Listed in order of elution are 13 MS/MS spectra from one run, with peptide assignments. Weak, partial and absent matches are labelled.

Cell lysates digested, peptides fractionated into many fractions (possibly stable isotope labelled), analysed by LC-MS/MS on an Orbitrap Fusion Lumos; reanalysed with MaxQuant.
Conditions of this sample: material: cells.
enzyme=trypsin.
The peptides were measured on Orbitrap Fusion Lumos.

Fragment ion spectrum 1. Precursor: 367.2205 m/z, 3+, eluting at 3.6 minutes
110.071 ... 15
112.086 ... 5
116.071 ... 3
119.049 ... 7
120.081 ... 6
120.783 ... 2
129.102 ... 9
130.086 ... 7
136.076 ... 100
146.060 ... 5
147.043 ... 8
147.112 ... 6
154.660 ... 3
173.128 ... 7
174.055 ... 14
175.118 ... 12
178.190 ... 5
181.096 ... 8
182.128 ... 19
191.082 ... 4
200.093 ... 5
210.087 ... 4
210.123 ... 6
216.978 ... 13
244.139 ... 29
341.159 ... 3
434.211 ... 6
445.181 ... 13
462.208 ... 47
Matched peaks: none made
Assignment: unassigned

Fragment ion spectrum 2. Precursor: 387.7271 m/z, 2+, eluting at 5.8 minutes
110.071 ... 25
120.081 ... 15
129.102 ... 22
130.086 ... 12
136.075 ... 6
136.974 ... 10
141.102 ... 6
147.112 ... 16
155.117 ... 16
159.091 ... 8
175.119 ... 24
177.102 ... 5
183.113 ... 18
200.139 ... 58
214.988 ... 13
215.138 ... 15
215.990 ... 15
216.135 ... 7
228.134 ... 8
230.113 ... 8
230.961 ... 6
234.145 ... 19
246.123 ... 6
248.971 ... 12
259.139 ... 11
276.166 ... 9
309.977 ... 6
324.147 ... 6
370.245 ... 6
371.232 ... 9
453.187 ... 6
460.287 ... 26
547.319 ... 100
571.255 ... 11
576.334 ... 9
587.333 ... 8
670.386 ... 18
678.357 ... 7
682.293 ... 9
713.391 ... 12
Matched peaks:
| m/z | ion |
|---|---|
| 175.12 | y1 +R |
| 276.17 | y2 +T |
| 460.29 | y4 +AL |
| 547.32 | y5 +S |
| 228.13 | b2 +NL |
| 259.14 | y2-NH3 |
| 200.14 | a2 |
Assignment: NLSALTR
Assignment confidence: tentative, 45%
Other candidates: anything else [tentative, 55%]

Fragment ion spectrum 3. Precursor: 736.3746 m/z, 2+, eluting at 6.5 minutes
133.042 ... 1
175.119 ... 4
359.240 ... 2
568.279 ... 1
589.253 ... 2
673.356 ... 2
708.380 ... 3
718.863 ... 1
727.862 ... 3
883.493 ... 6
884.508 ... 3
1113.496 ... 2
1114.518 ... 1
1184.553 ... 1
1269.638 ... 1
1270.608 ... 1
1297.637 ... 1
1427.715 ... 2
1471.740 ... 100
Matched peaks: none made
Assignment: unassigned

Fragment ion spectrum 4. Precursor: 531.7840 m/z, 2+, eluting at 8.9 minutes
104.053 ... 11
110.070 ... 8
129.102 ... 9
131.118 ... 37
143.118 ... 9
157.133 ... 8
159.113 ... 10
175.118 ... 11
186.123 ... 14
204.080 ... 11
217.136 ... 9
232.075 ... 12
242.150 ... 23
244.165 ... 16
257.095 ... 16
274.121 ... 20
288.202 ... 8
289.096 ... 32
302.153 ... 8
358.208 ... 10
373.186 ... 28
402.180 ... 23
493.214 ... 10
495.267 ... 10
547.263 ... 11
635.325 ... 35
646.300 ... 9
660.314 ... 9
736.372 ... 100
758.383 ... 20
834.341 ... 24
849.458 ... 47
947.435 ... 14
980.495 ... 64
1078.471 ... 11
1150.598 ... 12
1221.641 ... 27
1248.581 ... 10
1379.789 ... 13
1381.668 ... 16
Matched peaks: none made
Assignment: no peptide assigned

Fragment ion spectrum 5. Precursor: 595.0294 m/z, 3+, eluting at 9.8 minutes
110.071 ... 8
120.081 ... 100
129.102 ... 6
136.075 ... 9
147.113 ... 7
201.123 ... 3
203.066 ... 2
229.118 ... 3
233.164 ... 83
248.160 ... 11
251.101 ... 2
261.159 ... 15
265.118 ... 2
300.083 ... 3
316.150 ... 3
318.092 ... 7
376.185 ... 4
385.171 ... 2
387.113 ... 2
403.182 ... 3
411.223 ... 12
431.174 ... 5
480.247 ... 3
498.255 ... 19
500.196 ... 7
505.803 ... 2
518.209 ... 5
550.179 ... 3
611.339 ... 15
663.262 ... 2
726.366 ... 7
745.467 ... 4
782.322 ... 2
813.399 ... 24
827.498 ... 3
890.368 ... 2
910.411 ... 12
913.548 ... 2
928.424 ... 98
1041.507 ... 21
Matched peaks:
| m/z | ion |
|---|---|
| 745.47 | y7 |
| 913.55 | y9 +PA |
| 505.80 | y10++ +P |
| 110.07 | immonium H |
Assignment: GLLRPHVPPAAITTLAR
Assignment confidence: tentative, 50%
Other candidates: anything else [tentative, 50%]

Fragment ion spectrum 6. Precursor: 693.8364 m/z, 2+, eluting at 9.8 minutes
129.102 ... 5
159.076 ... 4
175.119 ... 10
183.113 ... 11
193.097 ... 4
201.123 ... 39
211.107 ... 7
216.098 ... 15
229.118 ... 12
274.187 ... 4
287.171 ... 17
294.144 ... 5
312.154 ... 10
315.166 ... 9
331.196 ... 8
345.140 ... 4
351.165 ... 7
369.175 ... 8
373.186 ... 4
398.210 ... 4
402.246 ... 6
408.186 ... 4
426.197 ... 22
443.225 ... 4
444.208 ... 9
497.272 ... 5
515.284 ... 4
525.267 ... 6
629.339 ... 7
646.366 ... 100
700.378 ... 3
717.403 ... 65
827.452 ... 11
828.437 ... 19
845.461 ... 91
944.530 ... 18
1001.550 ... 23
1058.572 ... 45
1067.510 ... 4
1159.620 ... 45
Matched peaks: none made
Assignment: no reliable match

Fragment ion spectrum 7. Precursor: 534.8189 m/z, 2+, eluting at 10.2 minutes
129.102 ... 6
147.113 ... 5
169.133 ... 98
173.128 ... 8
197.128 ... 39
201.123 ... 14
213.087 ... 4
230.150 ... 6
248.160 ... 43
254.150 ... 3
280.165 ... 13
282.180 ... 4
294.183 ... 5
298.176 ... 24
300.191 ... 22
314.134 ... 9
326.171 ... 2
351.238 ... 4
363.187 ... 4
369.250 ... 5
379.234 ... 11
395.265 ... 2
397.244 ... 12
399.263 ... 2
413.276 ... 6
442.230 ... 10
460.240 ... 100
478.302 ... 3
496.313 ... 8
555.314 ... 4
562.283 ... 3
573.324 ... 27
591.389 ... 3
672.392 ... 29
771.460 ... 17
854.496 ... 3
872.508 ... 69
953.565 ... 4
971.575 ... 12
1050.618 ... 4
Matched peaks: none made
Assignment: unassigned

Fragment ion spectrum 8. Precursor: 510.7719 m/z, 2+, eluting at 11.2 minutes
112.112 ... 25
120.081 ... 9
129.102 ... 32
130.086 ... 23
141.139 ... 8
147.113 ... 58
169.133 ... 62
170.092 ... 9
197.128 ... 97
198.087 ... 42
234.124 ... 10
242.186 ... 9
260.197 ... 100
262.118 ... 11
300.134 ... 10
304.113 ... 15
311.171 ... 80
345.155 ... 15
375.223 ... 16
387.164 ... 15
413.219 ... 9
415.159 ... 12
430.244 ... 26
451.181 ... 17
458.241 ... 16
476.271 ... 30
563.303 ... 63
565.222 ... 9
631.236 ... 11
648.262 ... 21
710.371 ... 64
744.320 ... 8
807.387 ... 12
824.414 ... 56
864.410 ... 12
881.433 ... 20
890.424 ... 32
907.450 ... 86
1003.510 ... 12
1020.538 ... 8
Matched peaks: none made
Assignment: no reliable match

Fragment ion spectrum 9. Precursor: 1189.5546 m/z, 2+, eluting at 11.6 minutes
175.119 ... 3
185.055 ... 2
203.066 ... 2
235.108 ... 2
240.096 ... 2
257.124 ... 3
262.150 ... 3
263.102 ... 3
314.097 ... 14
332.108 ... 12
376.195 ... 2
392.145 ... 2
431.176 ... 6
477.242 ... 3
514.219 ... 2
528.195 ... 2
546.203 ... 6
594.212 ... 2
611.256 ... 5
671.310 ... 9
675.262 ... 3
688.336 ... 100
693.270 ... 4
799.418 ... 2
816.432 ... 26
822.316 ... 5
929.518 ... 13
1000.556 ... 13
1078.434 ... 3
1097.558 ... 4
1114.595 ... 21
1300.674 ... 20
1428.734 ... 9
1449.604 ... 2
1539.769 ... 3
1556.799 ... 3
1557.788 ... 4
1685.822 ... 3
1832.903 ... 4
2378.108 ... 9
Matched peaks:
| m/z | ion |
|---|---|
| 175.12 | y1 +R |
| 262.15 | y2 +S |
| 376.20 | y3 +N |
| 477.24 | y4 +T |
| 688.34 | y6 +PN |
| 816.43 | y7 +K |
| 929.52 | y8 +L |
| 1000.56 | y9 +A |
| 1114.60 | y10 +N |
| 1300.67 | y11 +W |
| 1428.73 | y12 +Q |
| 1556.80 | y13 +Q |
| 1685.82 | y14 +E |
| 1832.90 | y15 +F |
| 203.07 | b2 +DS |
| 332.11 | b3 +E |
| 431.18 | b4 +V |
| 546.20 | b5 +D |
| 693.27 | b6 +F |
| 822.32 | b7 +E |
| 1078.43 | b9 +QQ |
| 1449.60 | b12 +WNA |
| 671.31 | y6-NH3 |
| 1097.56 | y10-NH3 |
| 1539.77 | y13-NH3 |
| 185.06 | b2-H2O |
| 314.10 | b3-H2O |
| 528.20 | b5-H2O |
| 675.26 | b6-H2O |
| 2378.11 | precursor |
| 235.11 | internal DF-CO |
| 257.12 | internal QQ |
| 263.10 | internal DF |
| 392.15 | internal DFE |
Assignment: DSEVDFEQQWNALKPNTNSR
Assignment confidence: confident, 99%

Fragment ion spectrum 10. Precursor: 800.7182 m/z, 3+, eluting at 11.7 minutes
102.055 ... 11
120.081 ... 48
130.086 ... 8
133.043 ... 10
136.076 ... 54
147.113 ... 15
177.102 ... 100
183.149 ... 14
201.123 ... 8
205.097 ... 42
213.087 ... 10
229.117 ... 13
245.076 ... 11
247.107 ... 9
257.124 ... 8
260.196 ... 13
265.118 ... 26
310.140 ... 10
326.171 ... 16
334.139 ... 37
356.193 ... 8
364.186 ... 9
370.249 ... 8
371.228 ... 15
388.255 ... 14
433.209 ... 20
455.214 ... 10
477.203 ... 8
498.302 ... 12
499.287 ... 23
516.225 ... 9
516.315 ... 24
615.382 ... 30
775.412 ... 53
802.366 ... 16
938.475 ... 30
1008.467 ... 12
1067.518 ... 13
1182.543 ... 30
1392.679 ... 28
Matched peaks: none made
Assignment: unknown

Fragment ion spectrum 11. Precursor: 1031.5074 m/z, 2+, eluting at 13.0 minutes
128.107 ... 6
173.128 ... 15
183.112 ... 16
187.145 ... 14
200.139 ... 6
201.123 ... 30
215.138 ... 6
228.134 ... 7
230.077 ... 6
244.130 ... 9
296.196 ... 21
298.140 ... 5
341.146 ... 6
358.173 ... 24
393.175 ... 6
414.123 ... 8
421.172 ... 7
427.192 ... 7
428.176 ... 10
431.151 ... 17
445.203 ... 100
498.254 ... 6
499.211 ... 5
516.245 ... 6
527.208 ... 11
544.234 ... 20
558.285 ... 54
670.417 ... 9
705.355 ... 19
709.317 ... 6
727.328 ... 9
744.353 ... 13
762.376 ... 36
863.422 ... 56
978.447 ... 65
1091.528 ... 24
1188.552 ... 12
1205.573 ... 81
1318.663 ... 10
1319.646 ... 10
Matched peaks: none made
Assignment: none found

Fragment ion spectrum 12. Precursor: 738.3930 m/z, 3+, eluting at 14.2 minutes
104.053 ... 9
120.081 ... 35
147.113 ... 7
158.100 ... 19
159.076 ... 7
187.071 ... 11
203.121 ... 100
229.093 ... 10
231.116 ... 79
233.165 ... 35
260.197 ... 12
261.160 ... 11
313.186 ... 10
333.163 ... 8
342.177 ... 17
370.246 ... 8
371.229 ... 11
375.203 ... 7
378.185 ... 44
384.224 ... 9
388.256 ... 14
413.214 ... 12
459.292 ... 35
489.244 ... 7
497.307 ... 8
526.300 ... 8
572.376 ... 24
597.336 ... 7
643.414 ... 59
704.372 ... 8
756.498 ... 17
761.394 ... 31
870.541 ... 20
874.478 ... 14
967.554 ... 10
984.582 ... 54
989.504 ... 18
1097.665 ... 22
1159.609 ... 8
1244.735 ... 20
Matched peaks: none made
Assignment: unknown

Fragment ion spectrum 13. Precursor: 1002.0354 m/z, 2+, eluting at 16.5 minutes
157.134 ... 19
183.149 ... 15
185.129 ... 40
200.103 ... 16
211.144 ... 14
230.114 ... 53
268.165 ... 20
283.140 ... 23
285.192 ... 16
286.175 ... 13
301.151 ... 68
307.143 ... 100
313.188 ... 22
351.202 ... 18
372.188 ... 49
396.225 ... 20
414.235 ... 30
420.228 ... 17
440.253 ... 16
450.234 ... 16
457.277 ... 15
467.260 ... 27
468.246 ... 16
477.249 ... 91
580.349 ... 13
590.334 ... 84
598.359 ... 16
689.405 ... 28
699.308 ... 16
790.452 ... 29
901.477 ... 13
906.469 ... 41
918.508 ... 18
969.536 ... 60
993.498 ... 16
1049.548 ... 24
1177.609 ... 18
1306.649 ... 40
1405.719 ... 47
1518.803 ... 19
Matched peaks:
| m/z | ion |
|---|---|
| 1405.72 | y12 |
| 1518.80 | y13 +L |
| 286.18 | b3 +TLA |
| 414.24 | b4 +Q |
| 598.36 | b6 +AL |
| 268.17 | b3-H2O |
| 396.23 | b4-H2O |
| 467.26 | b5-H2O |
| 468.25 | b5-NH3 |
| 580.35 | b6-H2O |
Assignment: TLAQALSTVEEKKQEEAK
Assignment confidence: tentative, 60%
Other candidates: anything else [tentative, 40%]